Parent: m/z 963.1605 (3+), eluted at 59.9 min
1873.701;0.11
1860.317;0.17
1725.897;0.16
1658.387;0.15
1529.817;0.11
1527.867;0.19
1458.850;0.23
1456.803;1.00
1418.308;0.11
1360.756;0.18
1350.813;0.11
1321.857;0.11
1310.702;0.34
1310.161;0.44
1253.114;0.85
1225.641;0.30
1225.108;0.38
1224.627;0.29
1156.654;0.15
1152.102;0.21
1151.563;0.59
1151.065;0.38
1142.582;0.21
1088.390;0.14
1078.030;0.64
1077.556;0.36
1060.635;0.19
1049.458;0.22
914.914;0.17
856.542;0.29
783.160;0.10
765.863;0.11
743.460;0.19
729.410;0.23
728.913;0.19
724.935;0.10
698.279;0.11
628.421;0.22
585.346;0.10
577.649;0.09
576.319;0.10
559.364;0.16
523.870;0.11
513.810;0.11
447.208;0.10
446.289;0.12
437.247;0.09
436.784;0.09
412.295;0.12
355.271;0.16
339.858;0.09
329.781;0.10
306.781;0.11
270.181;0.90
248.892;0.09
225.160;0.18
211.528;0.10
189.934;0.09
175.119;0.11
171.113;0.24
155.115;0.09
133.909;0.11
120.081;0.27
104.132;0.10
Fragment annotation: 175.119 is y1 +R; 628.421 is y6; 743.460 is y7 +D; 856.542 is y8 +L; 1060.635 is y10 +GF; 1456.803 is y14; 728.913 is y14²⁺; 1527.867 is y15 +A; 1077.556 is y21²⁺; 1151.065 is y22²⁺ +F; 1224.627 is y23²⁺ +F; 1253.114 is y24²⁺ +G; 171.113 is b2 +LG; 270.181 is b3 +V; 1142.582 is y22-NH3²⁺; 120.081 is imm. F; 729.410 is y14²⁺ iso1; 1151.563 is y22²⁺ iso1
Call: LGVLGFFSTGDEHAPGNQGFLDVVAALR
How sure: 0.90
Modifications: none
Chemical formula: C131H199N35O39
Precursor mass error: -2.3 ppm
Intensity explained: 48%
Bonds covered: 13 of 27
Protein's organism: Homo sapiens
Observed mass: 2886.460 Da
Residues whose order the peaks leave open: L1-G2, S8-H13, P15-Q18, G19-F20, V23-L27

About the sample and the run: The sample was taken from Homo sapiens. Protease: trypsin. The technique used to fragment the peptides was HCD.